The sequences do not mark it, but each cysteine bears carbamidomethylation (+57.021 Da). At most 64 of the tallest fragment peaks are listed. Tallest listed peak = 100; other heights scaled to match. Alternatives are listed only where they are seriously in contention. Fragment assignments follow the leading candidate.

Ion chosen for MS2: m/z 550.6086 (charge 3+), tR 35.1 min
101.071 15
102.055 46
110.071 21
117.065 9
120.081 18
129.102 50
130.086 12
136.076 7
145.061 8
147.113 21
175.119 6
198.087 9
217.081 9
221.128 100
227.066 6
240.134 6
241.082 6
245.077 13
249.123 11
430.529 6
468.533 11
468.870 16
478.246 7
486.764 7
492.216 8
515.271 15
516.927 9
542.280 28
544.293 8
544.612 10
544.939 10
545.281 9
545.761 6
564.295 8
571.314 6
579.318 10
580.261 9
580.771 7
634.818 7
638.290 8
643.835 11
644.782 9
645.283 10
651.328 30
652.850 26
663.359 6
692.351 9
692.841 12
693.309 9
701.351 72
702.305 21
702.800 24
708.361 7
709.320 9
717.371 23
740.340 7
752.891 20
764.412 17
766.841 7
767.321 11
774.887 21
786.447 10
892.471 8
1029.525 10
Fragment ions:
y1 +K	147.11
y6	564.30
y7 +S	651.33
y8 +L	764.41
y9 +Q	892.47
y10 +H	1029.53
y10++	515.27
y11++ +K	579.32
y12++ +E	643.84
y13++ +D	701.35
y14++ +F	774.89
y14+++	516.93
b2 +TF	249.12
y1-H2O	129.10
y1-NH3	130.09
y13-H2O++	692.35
y13-NH3++	692.84
b6-H2O	740.34
a2	221.13
precursor-H2O+++	544.61
precursor-NH3+++	544.94
DE-CO internal	217.08
DE-H2O internal	227.07
DE internal	245.08
immonium Q	101.07
immonium E	102.06
immonium H	110.07
immonium F	120.08
What it could be:
* TFDEKHQLSSTASAK [high]
Chemical formula: C70H112N20O26; Cleavages seen: 10 of 14; Measured neutral mass: 1648.804 Da

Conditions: Conditions of this sample: material: tempeh; extract: SDS lysate, S-Trap tryptic peptides. The peptides come from proteins digested with trypsin. Fragment spectra were generated by HCD and measured on Orbitrap Exploris 480.